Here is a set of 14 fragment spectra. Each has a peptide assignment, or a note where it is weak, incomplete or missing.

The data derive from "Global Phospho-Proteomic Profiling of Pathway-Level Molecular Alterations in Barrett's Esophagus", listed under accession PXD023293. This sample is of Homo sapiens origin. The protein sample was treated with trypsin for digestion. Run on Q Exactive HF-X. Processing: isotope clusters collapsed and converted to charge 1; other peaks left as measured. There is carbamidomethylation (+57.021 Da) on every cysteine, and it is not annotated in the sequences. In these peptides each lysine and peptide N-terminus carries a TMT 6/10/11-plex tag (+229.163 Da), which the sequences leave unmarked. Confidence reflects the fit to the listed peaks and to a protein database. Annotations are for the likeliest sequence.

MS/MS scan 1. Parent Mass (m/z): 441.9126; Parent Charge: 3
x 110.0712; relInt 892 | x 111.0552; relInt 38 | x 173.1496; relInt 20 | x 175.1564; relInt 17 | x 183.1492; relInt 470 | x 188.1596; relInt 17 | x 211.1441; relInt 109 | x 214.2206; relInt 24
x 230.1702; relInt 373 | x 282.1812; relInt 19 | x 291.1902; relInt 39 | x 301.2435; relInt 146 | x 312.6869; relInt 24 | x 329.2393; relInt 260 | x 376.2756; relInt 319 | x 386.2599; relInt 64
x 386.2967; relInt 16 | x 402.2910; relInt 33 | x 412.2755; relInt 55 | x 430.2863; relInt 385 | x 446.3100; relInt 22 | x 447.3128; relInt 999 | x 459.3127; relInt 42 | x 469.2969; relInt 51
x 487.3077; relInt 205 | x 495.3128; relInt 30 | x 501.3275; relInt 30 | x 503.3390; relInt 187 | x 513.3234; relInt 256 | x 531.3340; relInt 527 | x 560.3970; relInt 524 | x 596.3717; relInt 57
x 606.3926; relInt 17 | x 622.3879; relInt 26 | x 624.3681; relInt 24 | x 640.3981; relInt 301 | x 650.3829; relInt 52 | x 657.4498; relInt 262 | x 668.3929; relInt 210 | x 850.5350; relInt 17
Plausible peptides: no peptide assigned

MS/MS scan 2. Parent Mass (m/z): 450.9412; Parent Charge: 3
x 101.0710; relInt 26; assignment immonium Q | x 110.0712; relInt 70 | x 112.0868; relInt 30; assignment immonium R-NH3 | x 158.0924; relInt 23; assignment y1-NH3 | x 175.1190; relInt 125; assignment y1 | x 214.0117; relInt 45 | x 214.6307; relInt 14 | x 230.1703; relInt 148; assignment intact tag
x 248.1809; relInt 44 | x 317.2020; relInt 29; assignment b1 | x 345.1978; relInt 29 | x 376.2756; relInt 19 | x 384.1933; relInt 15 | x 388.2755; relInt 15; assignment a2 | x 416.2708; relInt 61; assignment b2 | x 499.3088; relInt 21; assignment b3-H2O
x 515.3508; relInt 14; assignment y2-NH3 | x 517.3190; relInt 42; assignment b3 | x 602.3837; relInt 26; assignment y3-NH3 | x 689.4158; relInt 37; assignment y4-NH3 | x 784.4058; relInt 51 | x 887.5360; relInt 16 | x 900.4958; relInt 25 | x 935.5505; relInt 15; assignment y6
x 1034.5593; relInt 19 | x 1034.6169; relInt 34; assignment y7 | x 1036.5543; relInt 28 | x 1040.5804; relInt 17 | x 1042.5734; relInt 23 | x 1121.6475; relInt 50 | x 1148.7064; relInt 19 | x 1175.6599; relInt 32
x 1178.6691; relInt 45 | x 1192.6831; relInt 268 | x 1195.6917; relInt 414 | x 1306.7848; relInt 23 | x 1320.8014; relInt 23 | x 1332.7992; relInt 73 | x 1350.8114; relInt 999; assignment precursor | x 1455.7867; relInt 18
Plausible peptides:
  SVTQSSKR	85%
Bonds covered: 4 of 7; Protein's organism: Homo sapiens

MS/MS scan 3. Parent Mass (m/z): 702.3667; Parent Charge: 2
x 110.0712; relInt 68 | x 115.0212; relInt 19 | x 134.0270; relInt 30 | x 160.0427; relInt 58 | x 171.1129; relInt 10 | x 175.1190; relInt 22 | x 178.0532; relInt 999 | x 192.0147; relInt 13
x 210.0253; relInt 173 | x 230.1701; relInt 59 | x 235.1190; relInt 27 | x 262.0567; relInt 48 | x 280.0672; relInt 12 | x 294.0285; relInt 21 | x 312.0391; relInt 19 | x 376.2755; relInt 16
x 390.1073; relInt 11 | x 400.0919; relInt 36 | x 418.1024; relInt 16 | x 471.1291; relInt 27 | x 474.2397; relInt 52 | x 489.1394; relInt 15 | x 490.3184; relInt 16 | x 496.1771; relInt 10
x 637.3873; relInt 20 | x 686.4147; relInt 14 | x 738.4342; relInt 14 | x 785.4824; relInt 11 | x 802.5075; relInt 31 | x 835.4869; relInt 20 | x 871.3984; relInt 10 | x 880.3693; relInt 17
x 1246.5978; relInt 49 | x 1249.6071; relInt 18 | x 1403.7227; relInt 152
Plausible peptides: unidentified

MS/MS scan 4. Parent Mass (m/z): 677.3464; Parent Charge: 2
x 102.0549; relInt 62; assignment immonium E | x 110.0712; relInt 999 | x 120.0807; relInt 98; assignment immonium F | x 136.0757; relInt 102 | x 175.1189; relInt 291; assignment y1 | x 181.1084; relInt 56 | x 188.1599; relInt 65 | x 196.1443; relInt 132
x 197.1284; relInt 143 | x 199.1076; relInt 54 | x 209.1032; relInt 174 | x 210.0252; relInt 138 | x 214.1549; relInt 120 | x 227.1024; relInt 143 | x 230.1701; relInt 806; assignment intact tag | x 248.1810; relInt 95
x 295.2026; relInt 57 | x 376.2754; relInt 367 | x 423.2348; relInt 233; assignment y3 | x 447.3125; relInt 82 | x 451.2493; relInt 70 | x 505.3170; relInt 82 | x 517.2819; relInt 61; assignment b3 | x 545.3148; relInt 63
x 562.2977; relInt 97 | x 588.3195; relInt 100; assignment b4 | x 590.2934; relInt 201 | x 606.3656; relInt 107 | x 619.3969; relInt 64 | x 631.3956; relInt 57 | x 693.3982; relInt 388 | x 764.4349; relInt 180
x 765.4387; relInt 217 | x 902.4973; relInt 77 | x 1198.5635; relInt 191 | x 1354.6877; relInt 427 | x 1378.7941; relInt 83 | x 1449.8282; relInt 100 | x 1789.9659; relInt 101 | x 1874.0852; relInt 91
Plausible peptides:
  ASEAVEDTFR	65%

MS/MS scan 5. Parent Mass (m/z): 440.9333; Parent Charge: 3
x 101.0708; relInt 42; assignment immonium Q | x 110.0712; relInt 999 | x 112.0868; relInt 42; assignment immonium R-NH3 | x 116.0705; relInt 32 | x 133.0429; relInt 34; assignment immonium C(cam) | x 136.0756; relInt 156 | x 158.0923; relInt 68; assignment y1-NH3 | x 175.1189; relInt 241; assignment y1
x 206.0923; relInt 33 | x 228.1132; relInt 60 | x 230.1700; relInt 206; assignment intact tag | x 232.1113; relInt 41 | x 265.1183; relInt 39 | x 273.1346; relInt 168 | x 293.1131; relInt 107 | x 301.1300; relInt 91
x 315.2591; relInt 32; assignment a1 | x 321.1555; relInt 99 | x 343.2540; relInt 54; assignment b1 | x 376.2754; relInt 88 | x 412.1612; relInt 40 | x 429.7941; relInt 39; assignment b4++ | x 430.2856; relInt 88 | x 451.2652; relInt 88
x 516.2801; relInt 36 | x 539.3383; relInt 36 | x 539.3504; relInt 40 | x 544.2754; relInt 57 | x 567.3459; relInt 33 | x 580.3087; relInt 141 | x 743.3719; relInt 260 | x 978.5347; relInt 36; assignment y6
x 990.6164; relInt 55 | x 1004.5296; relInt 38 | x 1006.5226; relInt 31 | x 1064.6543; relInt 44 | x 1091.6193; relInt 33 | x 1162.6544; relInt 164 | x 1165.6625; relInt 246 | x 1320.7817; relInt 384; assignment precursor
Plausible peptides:
  LKASCQR	50%

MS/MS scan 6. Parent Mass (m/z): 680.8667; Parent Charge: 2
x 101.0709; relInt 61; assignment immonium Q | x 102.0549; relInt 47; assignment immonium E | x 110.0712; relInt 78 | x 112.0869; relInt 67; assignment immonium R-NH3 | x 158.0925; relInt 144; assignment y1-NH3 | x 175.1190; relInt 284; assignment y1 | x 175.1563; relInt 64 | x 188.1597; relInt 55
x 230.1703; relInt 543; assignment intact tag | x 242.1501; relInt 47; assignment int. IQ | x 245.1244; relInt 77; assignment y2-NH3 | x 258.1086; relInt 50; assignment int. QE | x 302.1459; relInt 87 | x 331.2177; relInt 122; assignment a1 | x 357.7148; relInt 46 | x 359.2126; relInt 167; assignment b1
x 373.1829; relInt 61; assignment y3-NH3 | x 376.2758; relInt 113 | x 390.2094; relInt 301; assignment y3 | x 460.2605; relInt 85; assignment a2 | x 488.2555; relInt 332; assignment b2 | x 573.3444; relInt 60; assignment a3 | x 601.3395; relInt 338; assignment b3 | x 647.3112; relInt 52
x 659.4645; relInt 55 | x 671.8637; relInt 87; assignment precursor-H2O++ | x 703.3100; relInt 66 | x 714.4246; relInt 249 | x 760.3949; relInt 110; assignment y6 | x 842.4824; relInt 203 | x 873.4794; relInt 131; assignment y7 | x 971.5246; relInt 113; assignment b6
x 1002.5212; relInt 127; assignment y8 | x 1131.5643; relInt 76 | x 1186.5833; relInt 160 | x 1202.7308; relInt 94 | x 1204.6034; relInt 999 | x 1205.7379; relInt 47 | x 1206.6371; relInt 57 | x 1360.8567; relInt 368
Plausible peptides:
  EEIQEIQSR	80%

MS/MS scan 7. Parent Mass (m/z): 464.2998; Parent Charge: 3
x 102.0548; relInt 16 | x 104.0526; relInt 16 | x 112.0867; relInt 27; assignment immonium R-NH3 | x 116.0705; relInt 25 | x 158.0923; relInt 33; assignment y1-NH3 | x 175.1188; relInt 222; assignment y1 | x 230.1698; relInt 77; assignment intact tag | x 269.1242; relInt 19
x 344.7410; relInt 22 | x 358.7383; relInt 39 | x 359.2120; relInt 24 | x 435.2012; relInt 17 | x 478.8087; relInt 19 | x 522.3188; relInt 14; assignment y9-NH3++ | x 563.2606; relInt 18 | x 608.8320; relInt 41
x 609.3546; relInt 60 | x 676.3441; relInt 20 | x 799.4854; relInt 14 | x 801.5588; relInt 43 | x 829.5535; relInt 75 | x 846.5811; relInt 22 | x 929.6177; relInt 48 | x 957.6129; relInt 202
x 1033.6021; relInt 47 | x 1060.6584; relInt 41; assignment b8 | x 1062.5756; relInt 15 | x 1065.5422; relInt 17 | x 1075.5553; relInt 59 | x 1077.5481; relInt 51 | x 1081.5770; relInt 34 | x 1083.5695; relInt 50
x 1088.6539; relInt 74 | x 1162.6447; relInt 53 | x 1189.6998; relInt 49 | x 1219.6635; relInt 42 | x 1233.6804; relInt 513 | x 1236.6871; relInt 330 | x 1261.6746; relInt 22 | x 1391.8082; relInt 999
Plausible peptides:
  TLGHLPVIRR	40%
  EMVKLRR at M+1	10%
Another sequence also explains some of the peaks.

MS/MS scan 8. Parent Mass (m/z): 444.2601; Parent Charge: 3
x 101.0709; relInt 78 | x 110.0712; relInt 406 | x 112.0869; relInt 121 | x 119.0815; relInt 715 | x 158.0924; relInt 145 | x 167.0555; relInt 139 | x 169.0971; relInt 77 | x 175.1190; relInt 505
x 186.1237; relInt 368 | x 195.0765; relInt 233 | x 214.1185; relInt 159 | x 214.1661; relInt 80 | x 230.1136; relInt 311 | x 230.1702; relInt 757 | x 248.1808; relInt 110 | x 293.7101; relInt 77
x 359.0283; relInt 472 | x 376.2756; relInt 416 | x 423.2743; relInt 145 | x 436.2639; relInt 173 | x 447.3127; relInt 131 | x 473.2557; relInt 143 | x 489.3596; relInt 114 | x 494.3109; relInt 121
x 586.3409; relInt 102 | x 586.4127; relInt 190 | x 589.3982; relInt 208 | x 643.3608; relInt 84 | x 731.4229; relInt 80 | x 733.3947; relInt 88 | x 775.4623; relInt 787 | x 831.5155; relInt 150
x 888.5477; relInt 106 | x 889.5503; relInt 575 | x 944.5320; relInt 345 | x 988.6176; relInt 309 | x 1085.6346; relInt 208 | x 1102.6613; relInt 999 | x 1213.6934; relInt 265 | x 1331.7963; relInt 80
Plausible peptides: unidentified

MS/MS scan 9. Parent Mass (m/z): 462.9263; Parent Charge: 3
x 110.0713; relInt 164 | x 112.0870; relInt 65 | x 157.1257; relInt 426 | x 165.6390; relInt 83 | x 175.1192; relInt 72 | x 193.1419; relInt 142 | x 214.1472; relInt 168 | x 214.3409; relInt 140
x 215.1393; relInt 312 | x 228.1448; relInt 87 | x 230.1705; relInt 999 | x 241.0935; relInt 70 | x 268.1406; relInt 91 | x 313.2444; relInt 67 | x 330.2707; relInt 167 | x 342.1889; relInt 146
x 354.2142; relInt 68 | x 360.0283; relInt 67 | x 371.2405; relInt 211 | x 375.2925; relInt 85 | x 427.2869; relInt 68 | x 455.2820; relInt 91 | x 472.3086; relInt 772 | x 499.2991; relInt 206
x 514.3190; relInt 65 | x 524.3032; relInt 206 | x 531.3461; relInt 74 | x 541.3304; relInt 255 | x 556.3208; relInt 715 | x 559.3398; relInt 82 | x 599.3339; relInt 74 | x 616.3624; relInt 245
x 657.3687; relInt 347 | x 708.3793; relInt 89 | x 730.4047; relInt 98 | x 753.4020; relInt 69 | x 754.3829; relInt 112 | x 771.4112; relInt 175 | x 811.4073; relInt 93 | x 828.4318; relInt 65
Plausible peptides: unknown

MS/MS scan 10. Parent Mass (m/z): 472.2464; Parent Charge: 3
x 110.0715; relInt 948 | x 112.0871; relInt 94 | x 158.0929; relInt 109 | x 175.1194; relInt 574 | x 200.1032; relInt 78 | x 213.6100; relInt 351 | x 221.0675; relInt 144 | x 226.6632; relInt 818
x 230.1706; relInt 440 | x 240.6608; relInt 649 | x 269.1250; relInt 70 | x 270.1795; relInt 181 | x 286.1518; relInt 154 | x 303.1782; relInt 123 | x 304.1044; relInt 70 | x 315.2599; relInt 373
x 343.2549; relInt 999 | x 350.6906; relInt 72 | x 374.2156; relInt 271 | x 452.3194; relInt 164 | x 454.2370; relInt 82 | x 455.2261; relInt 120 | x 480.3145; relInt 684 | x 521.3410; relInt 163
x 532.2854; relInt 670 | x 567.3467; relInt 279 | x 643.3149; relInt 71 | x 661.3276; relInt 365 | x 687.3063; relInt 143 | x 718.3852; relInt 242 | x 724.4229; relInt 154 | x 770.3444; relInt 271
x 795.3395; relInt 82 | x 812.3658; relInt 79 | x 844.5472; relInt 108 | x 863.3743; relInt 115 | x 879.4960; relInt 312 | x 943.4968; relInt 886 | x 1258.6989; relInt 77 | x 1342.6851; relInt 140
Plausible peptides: unidentified

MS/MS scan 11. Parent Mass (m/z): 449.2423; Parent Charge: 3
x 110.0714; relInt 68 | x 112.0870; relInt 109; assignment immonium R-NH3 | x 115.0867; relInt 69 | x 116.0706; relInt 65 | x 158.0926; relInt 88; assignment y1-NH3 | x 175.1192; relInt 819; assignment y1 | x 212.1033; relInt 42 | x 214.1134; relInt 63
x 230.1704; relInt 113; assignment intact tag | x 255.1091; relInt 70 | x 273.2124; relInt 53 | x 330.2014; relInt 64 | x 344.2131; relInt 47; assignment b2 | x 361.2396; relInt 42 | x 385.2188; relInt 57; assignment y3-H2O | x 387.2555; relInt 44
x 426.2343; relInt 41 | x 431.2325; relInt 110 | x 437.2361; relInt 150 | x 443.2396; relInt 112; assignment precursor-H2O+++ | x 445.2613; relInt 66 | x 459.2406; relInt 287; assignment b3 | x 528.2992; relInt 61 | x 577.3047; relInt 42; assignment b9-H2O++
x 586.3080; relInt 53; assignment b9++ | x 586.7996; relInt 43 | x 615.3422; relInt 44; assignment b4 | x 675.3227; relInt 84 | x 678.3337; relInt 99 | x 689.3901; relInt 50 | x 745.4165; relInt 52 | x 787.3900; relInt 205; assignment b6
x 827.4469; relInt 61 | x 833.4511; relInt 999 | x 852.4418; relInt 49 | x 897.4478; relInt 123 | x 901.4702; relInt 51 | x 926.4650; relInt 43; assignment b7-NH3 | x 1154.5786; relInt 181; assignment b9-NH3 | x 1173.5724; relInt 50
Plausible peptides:
  GGDRGDRLDR	80%

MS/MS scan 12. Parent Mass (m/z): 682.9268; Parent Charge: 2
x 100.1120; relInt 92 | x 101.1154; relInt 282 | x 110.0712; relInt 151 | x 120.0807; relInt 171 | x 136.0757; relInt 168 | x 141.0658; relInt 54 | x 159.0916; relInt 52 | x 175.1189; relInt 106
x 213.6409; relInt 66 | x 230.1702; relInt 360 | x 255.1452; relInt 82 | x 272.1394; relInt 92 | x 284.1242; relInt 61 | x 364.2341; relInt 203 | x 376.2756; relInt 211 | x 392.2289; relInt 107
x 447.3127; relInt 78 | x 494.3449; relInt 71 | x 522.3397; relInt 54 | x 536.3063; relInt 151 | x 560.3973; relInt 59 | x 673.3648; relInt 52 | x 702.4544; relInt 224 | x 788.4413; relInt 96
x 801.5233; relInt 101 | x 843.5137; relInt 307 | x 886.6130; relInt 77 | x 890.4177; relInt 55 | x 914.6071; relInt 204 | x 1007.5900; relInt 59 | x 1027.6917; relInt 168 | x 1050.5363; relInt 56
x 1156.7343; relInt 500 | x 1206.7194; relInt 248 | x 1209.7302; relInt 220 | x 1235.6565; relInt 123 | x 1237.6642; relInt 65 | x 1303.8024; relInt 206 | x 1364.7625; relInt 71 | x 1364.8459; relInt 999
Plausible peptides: unassigned

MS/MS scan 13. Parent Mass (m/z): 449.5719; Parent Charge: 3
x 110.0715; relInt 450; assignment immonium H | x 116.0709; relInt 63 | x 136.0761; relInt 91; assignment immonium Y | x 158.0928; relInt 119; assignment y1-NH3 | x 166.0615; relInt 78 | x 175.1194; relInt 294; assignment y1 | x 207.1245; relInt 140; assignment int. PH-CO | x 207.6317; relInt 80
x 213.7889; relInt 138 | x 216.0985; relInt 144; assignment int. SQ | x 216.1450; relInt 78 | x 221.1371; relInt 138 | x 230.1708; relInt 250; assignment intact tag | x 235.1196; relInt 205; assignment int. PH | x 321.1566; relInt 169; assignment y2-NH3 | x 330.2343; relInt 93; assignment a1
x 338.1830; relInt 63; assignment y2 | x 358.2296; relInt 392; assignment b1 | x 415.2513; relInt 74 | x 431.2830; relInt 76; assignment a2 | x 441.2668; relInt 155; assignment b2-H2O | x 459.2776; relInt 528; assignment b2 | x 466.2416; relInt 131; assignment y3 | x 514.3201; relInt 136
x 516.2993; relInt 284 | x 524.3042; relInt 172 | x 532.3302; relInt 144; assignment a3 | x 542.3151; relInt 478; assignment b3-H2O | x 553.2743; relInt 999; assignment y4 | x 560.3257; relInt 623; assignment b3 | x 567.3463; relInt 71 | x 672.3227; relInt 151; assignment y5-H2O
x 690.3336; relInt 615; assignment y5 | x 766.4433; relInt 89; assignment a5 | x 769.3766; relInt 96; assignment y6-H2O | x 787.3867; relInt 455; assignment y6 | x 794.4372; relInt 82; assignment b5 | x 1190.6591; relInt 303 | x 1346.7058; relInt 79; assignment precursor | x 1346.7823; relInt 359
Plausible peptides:
  QTTPHSQYR	99%
Bonds covered: 8 of 8; Protein's organism: Homo sapiens

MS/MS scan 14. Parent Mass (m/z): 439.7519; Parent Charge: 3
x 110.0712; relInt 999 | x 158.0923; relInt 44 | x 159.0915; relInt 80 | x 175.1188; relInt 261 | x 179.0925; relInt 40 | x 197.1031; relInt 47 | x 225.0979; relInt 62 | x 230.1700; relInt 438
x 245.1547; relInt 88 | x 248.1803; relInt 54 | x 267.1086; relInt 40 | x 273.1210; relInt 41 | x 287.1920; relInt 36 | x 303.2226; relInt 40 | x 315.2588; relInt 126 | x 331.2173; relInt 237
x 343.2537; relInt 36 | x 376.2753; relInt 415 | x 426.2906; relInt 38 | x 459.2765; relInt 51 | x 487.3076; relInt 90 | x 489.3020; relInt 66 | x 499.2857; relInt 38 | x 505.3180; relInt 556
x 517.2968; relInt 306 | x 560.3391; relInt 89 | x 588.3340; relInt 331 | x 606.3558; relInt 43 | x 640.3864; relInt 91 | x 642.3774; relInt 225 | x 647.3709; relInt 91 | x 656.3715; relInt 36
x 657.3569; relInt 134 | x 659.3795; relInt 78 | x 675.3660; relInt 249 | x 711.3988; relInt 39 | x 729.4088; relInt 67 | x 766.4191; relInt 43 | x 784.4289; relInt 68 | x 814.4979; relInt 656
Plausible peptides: no peptide assigned